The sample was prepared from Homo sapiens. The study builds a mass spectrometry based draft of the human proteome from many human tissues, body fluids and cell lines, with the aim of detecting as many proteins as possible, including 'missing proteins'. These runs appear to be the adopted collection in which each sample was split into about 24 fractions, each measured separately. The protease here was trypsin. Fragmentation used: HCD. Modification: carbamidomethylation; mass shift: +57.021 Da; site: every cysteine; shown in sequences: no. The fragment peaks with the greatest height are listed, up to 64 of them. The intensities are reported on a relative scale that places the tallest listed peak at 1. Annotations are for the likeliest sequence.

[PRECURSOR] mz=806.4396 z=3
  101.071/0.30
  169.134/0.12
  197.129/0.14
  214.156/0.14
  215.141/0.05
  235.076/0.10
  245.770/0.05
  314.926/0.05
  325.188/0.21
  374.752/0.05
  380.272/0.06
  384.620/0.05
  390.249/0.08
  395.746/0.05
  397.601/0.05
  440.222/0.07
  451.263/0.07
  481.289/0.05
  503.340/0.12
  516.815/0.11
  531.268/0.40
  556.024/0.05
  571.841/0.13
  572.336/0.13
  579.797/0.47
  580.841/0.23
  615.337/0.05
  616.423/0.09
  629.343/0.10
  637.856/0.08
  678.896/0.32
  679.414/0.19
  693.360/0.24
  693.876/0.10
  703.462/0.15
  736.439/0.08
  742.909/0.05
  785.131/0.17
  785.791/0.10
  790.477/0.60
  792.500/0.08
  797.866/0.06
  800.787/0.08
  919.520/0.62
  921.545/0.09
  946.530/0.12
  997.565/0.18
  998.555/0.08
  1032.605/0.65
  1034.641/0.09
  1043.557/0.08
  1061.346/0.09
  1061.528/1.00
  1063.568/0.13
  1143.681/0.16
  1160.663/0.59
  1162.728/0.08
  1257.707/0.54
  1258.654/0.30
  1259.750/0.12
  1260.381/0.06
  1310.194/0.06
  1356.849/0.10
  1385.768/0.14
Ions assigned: Q immonium (101.07); int PV-CO (169.13); int PV (197.13); int TL (215.14); b2 (235.08); int PVQ (325.19); y3 (390.25); y7++ (395.75); y8-H2O++ (451.26); y4 (503.34); y9++ (516.82); b9++ (531.27); y10-H2O++ (571.84); b10++ (579.80); y10++ (580.84); y5 (616.42); y12++ (678.90); b12++ (693.36); y7 (790.48); y8 (919.52); y9 (1032.61); b9 (1061.53); y10 (1160.66); y11 (1259.75)
Match: M(ox)SELRVTLDPVQLESSLLRSK [0.99]
Chemical formula: C103H181N29O35S
Mass error: -1.1 ppm
Bonds covered: 10 of 20
Protein: Microtubule-actin cross-linking factor 1, isoforms 1/2/3/4/5 (MACF1, Q9UPN3)
Position in protein: 4931-4951
Organism: Homo sapiens
Order not fixed by the main ion series: M1-S2, E3-D9, R19-K21